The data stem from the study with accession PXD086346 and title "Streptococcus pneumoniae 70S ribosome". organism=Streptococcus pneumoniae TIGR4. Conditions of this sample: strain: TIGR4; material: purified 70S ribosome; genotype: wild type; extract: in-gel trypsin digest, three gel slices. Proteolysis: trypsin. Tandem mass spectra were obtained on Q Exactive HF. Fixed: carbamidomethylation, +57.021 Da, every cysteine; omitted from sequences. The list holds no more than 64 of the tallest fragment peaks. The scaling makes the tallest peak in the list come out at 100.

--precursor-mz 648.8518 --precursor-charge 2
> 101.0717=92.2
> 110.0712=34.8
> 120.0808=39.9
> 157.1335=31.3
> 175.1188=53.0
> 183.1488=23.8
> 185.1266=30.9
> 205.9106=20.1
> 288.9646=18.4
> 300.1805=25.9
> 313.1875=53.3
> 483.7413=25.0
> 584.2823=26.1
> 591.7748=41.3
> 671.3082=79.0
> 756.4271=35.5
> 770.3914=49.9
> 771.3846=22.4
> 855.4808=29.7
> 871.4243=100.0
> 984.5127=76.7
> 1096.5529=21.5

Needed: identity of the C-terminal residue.
R, that is, arginine.

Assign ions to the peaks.
175.1188  y(1)
584.2823  y(4)
671.3082  y(5)
770.3914  y(6)
871.4243  y(7)
984.5127  y(8)
185.1266  b(2)
313.1875  b(3)
157.1335  a(2)
101.0717  immonium Q
120.0808  immonium F

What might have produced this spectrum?
LAQLTVSFFDR
P(correct): 0.99

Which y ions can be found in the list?
y1, y4, y5, y6, y7 and y8.

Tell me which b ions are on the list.
b2 and b3.

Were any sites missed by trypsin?
Count: 0.